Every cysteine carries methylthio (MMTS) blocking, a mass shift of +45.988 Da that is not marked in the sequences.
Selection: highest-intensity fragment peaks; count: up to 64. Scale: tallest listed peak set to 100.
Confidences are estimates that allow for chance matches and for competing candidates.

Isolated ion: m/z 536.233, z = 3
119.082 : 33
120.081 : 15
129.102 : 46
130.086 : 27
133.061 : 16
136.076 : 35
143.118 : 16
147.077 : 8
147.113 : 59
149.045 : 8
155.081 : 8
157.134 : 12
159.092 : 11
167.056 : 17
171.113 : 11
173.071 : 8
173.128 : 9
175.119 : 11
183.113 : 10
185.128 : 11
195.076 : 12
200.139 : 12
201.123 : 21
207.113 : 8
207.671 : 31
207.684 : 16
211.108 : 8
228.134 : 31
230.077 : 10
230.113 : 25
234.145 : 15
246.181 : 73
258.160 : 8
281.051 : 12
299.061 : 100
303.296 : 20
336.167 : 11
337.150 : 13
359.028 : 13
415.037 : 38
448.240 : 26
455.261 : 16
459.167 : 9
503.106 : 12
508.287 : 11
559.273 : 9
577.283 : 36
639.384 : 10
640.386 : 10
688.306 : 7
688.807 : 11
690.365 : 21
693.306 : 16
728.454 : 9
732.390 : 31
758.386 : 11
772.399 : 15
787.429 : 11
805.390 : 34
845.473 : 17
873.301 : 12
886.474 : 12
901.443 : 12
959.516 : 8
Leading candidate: TQGSSMSVDLESDVK and an aluminium ion in place of three protons (+23.958 Da), position not fixed by the fragments - 40%; something else - 60%
Labelled peaks: 129.102 [y1-H2O], 130.086 [y1-NH3], 147.113 [y1], 230.113 [b2], 246.181 [y2], 448.240 [y4], 559.273 [y5-H2O], 577.283 [y5], 690.365 [y6]

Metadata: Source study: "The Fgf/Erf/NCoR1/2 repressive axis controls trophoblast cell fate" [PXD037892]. Taxon: Mus musculus. Anti-FLAG M2 co-immunoprecipitation from nuclear extracts of Tbl1x-3xFlag trophoblast stem cells; on-bead trypsin/LysC digestion; nano RSLC coupled to Orbitrap Fusion Lumos or Q Exactive HF. Conditions of this sample: strain: TSGFP trophoblast stem cell line; material: trophoblast stem cells; genotype: Tbl1x-3xFlag overexpression; treatment: PD0325901; dose: 3 µM; extract: anti-FLAG co-immunoprecipitation of nuclear extract, on-bead digest; method: Q Exactive HF. Peptides were generated by digestion with trypsin. Fragmentation = HCD.